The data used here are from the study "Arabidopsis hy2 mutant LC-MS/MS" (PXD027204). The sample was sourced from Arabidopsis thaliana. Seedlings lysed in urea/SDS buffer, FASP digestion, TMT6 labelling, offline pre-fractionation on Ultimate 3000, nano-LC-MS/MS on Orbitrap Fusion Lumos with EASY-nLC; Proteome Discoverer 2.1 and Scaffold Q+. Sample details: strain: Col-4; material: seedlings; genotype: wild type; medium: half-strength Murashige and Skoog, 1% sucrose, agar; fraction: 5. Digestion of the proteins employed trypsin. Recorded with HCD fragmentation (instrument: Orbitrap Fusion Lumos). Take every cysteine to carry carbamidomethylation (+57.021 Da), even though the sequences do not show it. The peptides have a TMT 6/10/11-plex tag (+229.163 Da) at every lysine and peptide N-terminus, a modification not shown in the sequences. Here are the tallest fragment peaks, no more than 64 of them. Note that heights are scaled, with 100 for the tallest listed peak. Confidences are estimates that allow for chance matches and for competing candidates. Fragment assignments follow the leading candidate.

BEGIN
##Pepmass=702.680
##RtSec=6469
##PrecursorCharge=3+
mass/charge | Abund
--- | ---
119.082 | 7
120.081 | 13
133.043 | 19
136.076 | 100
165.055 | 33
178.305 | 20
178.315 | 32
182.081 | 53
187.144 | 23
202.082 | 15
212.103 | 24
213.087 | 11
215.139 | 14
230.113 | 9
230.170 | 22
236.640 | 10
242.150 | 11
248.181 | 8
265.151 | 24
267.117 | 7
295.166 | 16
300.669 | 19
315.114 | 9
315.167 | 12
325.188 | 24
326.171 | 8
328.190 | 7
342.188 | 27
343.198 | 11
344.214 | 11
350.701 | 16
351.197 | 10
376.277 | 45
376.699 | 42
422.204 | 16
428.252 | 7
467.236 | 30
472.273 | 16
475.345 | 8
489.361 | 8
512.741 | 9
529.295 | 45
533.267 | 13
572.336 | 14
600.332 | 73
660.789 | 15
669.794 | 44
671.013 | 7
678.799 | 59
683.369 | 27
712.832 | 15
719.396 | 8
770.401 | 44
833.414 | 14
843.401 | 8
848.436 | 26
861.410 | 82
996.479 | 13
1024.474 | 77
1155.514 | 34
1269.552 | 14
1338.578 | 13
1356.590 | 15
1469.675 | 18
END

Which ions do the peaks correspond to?
imm. C(cam) 133.043, imm. Y 136.076, y1 182.081, TL-CO internal 187.144, NS internal 202.082, QT-H2O internal 212.103, TL internal 215.139, QT internal 230.113, intact tag 230.170, LQ internal 242.150, y2 295.166, NSL internal 315.167, LQT-H2O internal 325.188, LQT internal 343.198, b1 344.214, NSLL internal 428.252, b2 472.273, b3 529.295, a4 572.336, b4 600.332, b5-H2O 683.369, a6 833.414, b6-H2O 843.401, b6 861.410, a7 996.479, b7 1024.474, b8 1155.514, b9 1269.552, b10-H2O 1338.578, b10 1356.590, b11 1469.675

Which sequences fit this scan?
NQGATCYMNSLLQTLY
Est. probability: 99%
Other contenders: none close